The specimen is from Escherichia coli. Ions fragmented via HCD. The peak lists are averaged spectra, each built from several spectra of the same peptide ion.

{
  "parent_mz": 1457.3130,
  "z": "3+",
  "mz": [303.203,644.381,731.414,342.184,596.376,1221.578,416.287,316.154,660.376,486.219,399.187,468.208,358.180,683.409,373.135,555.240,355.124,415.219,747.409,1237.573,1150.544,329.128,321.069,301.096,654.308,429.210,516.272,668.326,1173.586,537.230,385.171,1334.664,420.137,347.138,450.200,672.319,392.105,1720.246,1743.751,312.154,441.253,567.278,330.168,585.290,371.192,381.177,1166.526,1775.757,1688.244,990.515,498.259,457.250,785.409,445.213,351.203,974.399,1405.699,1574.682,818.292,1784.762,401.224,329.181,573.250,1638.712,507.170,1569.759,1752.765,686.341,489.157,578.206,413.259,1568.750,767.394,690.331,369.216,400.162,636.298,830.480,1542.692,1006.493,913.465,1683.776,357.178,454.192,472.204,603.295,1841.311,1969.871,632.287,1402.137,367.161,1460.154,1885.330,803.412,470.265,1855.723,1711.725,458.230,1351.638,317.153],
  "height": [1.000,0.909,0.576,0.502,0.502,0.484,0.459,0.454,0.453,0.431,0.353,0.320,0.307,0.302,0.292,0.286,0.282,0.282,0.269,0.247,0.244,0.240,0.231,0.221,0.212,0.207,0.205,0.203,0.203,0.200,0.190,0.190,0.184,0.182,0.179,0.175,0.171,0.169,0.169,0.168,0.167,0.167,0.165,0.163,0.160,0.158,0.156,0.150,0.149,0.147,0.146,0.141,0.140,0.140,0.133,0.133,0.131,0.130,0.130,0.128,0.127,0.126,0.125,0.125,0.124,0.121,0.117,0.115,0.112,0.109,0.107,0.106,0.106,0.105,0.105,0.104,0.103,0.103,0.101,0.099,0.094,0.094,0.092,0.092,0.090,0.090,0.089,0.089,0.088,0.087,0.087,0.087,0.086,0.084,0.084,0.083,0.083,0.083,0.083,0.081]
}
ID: VSIDTSSLQYENDDLM[Oxidation]RPDFN[Deamidated]NDDYAIAC[Carbamidomethyl]C[Carbamidomethyl]VSPMIVGK [50%] or VSIDTSSLQYENDDLM[Oxidation]RPDFNN[Deamidated]DDYAIAC[Carbamidomethyl]C[Carbamidomethyl]VSPMIVGK [40%] or VSIDTSSLQYEN[Deamidated]DDLM[Oxidation]RPDFNNDDYAIAC[Carbamidomethyl]C[Carbamidomethyl]VSPMIVGK [5%]
Same sequence; the site is what is uncertain.
Species: Escherichia coli
Annotated peaks (top candidate):
303.20: y_3
312.15: IDT-H2O internal
316.15: SID internal
317.15: SID internal isotope
329.13: C[Carbamidomethyl]VS-H2O internal
329.18: SLQ internal
330.17: IDT internal
342.18: PMI internal
347.14: C[Carbamidomethyl]VS internal
392.11: AC[Carbamidomethyl]C[Carbamidomethyl] internal
401.22: MIVG internal
415.22: b_4
416.29: y_4
420.14: C[Carbamidomethyl]C[Carbamidomethyl]V internal
429.21: SPMI internal
441.25: PMIV internal
498.26: b_5-H2O
507.17: C[Carbamidomethyl]C[Carbamidomethyl]VS internal
516.27: b_5
585.29: b_6-H2O
603.30: b_6
644.38: y_6
672.32: b_7-H2O
690.33: b_7
731.41: y_7
785.41: b_8-H2O
803.41: b_8
830.48: y_8
913.47: b_9-H2O
990.52: y_9
1150.54: y_10
1221.58: y_11
1334.66: y_12
1402.14: y_24++
1405.70: y_13
1568.75: y_14
1569.76: y_14 isotope
1638.71: y_28++
1683.78: y_15
1688.24: y_29-CH4SO++
1711.73: y_29-NH3++
1720.25: y_29++
1775.76: y_30-NH3++
1969.87: y_34-NH3++